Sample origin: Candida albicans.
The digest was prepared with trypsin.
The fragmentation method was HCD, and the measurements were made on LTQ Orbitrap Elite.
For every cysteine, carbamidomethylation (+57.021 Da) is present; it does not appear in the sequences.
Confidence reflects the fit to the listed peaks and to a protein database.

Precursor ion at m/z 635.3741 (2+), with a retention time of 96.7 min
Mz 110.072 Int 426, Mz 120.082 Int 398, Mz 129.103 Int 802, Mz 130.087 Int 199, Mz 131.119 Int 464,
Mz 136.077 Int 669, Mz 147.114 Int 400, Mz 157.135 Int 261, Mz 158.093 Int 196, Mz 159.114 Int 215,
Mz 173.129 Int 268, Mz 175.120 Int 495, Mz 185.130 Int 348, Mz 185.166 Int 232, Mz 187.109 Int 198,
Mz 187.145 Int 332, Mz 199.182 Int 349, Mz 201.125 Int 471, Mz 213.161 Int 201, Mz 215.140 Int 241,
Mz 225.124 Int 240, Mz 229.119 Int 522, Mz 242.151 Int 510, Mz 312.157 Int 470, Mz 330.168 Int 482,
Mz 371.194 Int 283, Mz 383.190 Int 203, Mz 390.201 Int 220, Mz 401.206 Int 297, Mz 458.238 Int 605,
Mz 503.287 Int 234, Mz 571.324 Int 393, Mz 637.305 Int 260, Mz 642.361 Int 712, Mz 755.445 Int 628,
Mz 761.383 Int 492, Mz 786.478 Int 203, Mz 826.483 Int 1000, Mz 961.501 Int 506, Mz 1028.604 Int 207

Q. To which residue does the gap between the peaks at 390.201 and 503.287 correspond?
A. The residue matching the gap of 113.086 is leucine or isoleucine (L/I), residue mass 113.084.

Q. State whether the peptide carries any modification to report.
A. No, none to report.

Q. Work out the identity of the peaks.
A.
| m/z | ion |
|---|---|
| 147.114 | y1 |
| 390.201 | y3 |
| 503.287 | y4 |
| 786.478 | y7 |
| 1028.604 | y9 |
| 242.151 | b2 |
| 371.194 | b3 |
| 129.103 | y1-H2O |
| 130.087 | y1-NH3 |
| 225.124 | b2-NH3 |

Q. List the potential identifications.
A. LQELAIVLNEK
Estimated confidence: 0.90
Probable second peptide in the scan: LDTIAIALGPER, charge 2, m/z 634.86; its peaks: y1 175.120, b2 229.119, b3 330.168, y4 458.238, y5 571.324, y6 642.361, y7 755.445, y8 826.483